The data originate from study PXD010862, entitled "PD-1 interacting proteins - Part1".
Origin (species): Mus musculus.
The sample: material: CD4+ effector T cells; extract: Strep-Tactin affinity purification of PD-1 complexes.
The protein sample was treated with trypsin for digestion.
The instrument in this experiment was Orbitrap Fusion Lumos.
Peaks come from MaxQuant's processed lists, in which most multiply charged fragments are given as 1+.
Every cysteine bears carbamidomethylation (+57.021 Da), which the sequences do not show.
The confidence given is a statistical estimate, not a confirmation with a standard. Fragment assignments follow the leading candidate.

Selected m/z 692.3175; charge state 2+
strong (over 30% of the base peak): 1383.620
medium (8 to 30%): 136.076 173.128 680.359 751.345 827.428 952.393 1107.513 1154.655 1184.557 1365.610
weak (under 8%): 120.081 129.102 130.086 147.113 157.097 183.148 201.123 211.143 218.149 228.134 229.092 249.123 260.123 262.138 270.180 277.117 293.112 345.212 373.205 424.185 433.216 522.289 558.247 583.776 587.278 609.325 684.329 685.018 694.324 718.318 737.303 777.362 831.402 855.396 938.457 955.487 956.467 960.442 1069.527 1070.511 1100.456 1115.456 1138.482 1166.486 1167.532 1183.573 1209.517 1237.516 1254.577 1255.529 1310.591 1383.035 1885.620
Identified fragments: -
Ranked matches: unknown